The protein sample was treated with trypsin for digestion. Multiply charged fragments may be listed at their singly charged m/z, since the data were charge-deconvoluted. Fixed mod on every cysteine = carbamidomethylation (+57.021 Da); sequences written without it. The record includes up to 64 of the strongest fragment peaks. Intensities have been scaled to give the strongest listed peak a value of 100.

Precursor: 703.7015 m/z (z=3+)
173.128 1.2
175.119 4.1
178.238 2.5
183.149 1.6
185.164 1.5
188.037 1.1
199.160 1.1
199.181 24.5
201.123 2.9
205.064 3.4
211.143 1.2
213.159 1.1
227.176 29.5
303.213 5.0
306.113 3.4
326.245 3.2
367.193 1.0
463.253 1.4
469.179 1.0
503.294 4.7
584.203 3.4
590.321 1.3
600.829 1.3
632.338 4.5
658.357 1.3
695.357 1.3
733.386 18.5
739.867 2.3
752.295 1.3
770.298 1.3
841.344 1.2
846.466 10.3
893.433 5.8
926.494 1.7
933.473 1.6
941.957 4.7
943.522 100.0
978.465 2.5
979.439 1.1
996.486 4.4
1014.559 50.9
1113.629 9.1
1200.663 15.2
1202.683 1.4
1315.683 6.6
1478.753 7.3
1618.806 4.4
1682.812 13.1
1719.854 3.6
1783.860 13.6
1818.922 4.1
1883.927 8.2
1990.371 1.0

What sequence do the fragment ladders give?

The precursor sits at m/z 703.7015 with charge 3+, so the neutral mass is 2108.083 Da.

y ladder, read from the C-terminal end, beginning with water plus a proton (19.018):
y1 175.119: +156.101 = R
y2 303.213: +128.094 = K
y4 503.294: +200.081 = a mass that would fit A + E
y5 632.338: +129.044 = E
y6 733.386: +101.048 = T
y7 846.466: +113.080 = L/I
y8 943.522: +97.056 = P
y9 1014.559: +71.037 = A
y10 1113.629: +99.070 = V
y11 1200.663: +87.034 = S
y12 1315.683: +115.020 = D
y13 1478.753: +163.070 = Y
y15 1682.812: +204.059 = a mass that would fit G + M(+15.99)
y16 1783.860: +101.048 = T
MH+ exceeds the last y ion by 325.23, corresponding to residues not identified by this step

b series, N-terminal end first, starting from the mass of a proton (1.007):
b2 227.176: +226.169 = tentatively L/I + L/I
b3 326.245: +99.069 = V
b? 996.486: +670.241 = residues not identified by this step

That gives [gap 226.169]VT[gap 204.059]YDSVAPLTE[gap 200.081]KR; these steps do not settle the rest. L is written for L/I.

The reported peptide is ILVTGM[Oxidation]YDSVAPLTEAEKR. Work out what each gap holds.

226.169 Da is IL, whose residues add up to 226.168.
204.059 Da is GM[Oxidation], whose residues add up to 204.057.
200.081 Da is AE, whose residues add up to 200.080.
Its calculated mass is 2108.082 Da, and the precursor gives 2108.083.

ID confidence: secure, 99%
What each peak is: 173.128 int VT-CO, 175.119 y1+, 183.149 int PL-CO, 185.164 int LV-CO, 199.181 a2+, 201.123 int VT, 205.064 int GM[Oxidation], 211.143 int PL, 213.159 int LV, 227.176 b2+, 303.213 y2+, 306.113 int TGM[Oxidation], 326.245 b3+, 367.193 y6++, 463.253 y8-H2O++, 469.179 int TGM[Oxidation]Y, 503.294 y4+, 600.829 y11++, 632.338 y5+, 658.357 y12++, 733.386 y6+, 739.867 y13++, 846.466 y7+, 926.494 y8-NH3+, 941.957 y17++, 943.522 y8+, 978.465 b9-H2O+, 996.486 b9+, 1014.559 y9+, 1113.629 y10+, 1200.663 y11+, 1315.683 y12+, 1478.753 y13+, 1618.806 y15-CH4SO+, 1682.812 y15+, 1719.854 y16-CH4SO+, 1783.860 y16+, 1818.922 y17-CH4SO+